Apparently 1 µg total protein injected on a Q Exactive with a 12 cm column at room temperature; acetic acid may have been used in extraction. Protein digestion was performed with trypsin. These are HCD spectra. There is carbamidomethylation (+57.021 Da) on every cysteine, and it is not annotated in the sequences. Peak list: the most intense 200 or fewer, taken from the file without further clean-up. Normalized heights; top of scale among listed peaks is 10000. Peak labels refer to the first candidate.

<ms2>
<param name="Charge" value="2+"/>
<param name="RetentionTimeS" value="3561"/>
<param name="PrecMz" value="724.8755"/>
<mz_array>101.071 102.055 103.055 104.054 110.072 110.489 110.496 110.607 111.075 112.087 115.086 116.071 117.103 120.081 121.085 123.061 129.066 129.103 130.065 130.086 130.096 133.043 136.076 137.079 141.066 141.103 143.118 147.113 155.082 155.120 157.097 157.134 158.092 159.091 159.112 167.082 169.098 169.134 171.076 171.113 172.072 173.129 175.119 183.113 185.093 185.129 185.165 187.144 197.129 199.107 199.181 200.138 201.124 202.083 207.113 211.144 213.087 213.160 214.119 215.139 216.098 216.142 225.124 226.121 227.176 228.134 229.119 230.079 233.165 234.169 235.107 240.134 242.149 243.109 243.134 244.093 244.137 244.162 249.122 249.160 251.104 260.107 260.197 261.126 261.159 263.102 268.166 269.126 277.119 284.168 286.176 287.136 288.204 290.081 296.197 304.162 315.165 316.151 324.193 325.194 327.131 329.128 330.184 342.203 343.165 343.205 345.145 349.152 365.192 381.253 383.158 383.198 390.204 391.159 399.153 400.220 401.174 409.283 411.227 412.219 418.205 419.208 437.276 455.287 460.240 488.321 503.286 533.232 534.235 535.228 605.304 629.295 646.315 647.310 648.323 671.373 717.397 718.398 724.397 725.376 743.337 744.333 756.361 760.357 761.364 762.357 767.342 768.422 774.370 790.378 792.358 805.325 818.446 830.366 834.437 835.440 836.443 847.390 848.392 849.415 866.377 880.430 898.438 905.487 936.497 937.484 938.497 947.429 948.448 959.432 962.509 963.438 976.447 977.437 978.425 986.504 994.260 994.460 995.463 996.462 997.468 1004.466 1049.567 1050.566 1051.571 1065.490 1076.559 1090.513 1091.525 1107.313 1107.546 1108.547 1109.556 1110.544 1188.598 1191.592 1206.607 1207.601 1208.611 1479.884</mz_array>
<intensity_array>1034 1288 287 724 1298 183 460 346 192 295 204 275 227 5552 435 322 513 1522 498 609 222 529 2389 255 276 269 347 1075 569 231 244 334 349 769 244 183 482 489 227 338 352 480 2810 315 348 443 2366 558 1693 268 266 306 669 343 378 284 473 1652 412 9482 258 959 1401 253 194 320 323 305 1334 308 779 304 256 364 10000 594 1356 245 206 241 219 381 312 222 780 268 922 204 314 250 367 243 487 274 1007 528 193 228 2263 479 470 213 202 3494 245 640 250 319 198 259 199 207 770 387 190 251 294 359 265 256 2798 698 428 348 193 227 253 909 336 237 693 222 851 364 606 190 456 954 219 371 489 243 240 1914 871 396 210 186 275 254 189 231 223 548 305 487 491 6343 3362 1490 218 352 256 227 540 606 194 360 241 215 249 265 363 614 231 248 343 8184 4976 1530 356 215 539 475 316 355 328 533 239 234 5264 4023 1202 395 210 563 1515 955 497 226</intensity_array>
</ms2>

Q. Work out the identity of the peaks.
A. 175.119 y1 +R; 304.162 y2 +E; 418.205 y3 +N; 533.232 y4 +D; 646.315 y5 +L; 760.357 y6 +N; 847.390 y7 +S; 994.460 y8 +F; 1107.546 y9 +L; 1206.607 y10 +V; 243.134 b2 +EL; 342.203 b3 +V; 455.287 b4 +L; 158.092 y1-NH3; 287.136 y2-NH3; 401.174 y3-NH3; 629.295 y5-NH3; 743.337 y6-NH3; 830.366 y7-NH3; 976.447 y8-H2O; 977.437 y8-NH3; 1090.513 y9-NH3; 1188.598 y10-H2O; 225.124 b2-H2O; 324.193 b3-H2O; 437.276 b4-H2O; 671.373 b6-H2O; 102.055 a1; 215.139 a2; 185.165 int(LV-CO); 200.138 int(NL-CO); 201.124 int(LD-CO); 202.083 int(SN); 207.113 int(FS-CO); 213.160 int(LV); 216.098 int(NE-CO); 228.134 int(NL); 229.119 int(LD); 230.079 int(DN); 233.165 int(LF-CO); 235.107 int(FS); 244.093 int(NE); 261.159 int(LF); 315.165 int(SNL); 349.152 int(FSN); 112.087 imm(R-NH3); 120.081 imm(F); 121.085 imm(F) 13C; 216.142 a2 13C; 234.169 int(LF-CO) 13C; 244.137 b2 13C; 325.194 b3-H2O 13C; 343.205 b3 13C; 419.208 y3 13C; 534.235 y4 13C; 761.364 y6 13C; 848.392 y7 13C; 995.463 y8 13C; 996.462 y8 13C2; 997.468 y8 13C3; 1091.525 y9-NH3 13C; 1108.547 y9 13C; 1109.556 y9 13C2; 1207.601 y10 13C; 1208.611 y10 13C2

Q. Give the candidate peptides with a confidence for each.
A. {"ELVLFSNLDNER": "firm, 99%"}

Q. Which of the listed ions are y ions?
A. y1, y2, y3, y4, y5, y6, y7, y8, y9 and y10.